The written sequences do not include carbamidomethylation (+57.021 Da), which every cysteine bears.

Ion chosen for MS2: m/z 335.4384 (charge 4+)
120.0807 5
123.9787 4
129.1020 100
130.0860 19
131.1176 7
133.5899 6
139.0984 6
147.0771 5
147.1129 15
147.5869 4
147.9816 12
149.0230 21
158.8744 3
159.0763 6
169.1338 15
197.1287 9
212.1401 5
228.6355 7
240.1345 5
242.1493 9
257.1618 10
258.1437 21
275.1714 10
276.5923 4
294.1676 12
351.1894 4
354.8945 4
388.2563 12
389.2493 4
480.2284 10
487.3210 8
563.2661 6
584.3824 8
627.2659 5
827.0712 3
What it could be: {"RHGEM[+15.9949]KPVIQK": 0.99}
Modified residues: oxidation on M5; Error: +0.5 ppm; Intensity explained: 64%; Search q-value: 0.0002; Order taken from the database: R1-H2
Marked peaks:
* 147.1129 = y1
* 275.1714 = y2
* 388.2563 = y3
* 487.3210 = y4
* 584.3824 = y5
* 294.1676 = b2
* 147.5869 = b2++
* 351.1894 = b3
* 480.2284 = b4
* 627.2659 = b5
* 129.1020 = y1-H2O
* 130.0860 = y1-NH3
* 257.1618 = y2-H2O
* 258.1437 = y2-NH3
* 563.2661 = b5-CH4SO

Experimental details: For digestion, trypsin was used. How were the spectra acquired? On Q Exactive HF, using HCD.